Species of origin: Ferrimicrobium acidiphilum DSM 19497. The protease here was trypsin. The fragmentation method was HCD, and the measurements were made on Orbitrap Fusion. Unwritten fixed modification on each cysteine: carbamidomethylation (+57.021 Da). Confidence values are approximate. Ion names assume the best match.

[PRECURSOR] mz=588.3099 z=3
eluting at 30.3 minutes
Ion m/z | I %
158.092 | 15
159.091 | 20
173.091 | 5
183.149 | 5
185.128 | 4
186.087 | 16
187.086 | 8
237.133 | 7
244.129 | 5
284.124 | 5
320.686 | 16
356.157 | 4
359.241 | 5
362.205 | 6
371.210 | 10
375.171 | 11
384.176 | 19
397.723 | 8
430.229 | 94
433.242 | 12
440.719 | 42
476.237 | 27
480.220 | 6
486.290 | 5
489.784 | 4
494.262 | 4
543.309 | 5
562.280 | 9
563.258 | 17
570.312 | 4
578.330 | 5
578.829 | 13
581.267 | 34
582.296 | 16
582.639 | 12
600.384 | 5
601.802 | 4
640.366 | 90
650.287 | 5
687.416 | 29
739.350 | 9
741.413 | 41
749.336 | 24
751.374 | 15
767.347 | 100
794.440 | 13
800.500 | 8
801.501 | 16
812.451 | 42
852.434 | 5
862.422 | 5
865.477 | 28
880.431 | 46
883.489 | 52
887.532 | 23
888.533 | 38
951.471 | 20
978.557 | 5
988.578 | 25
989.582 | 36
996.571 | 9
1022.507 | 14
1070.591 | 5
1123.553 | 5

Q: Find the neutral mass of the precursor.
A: With 1.00728 as the proton mass, (m/z − 1.00728) × 3 = 1761.908 Da.

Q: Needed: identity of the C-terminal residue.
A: K, lysine.

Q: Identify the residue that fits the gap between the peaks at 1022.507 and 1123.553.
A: For a gap of 101.046, the match is threonine (T), with residue mass 101.048.

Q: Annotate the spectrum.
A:
  767.347 b6
  430.229 y4
  640.366 y6
  883.489 y9
  880.431 b7
  812.451 y8
  440.719 b7^2
  741.413 y7
  581.267 b5
  865.477 y9-H2O
  476.237 b8^2
  749.336 b6-H2O
  951.471 b8
  159.091 imm(W)
  384.176 b6^2
  563.258 b5-H2O
  320.686 y6^2
  1022.507 b9
  794.440 y8-H2O
  582.639 precursor-NH3^3
  433.242 y9-H2O^2
  375.171 b6-H2O^2
  371.210 y7^2
  739.350 a6
  996.571 y10
  562.280 b10^2
  397.723 y8-H2O^2
  237.133 b2
  362.205 y7-H2O^2
  480.220 b4
  244.129 y2-H2O
  1123.553 b10
  543.309 y5
  862.422 b7-H2O
  852.434 a7
  284.124 PAD internal
  173.091 AT internal
  978.557 y10-H2O
  489.784 y10-H2O^2
  185.128 LA internal
  494.262 PIPAD internal
  601.802 b11-H2O^2

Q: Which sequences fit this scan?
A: HVNETWLAATPIPADK
How sure: 99%
Other possibilities: n/a
Probable co-eluting peptide: NATSLSQLALR/2 at m/z 587.33, with b2 186.087, y3 359.241, y5 600.384, y6 687.416, y7 800.500, y8 887.532, y9 988.578